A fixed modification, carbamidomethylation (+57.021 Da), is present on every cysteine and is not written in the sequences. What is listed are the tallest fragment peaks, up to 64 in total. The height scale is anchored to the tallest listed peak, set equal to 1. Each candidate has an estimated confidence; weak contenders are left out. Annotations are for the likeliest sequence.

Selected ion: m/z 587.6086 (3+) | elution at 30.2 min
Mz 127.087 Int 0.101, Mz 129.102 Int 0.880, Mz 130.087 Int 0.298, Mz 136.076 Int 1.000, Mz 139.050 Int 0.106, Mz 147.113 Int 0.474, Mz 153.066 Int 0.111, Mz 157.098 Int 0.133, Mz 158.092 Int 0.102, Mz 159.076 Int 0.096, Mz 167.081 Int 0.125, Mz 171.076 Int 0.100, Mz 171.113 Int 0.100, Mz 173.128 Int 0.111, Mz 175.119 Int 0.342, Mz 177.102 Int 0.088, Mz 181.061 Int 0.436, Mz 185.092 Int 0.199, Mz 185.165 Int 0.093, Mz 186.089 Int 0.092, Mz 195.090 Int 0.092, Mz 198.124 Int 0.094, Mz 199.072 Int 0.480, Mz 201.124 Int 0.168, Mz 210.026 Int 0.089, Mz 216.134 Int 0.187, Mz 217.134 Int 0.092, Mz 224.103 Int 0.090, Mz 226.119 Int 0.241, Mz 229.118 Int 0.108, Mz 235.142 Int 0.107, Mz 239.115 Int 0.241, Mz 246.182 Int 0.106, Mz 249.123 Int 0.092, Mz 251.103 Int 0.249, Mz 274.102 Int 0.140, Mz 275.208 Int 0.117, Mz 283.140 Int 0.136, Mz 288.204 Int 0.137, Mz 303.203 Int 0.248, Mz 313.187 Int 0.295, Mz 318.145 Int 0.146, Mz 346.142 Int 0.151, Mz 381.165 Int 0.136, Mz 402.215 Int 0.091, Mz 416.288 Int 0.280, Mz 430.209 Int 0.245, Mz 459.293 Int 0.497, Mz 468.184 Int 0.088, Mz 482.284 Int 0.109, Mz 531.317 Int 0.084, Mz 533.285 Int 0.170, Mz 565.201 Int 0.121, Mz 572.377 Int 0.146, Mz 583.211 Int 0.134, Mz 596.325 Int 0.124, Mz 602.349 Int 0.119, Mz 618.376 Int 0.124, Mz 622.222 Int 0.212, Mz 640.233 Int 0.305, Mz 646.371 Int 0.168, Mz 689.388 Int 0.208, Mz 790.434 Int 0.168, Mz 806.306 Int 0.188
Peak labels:
ion	m/z
y1	147.113
y2	246.182
y3	303.203
y4	416.288
y5	531.317
y6	602.349
y7	689.388
y8	790.434
b2	239.115
b5	468.184
b6	583.211
b7	640.233
y1-H2O	129.102
y1-NH3	130.087
b6-H2O	565.201
b7-H2O	622.222
b9-H2O	806.306
int TGD	274.102
Suggested sequence: HTGDGDGPSFTSADLGVK
Assignment confidence: almost certain, 99%
Mass error: +1.5 ppm; Bonds covered: 12 of 17; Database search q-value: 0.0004

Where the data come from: The digestion used trypsin. Fragmented using HCD.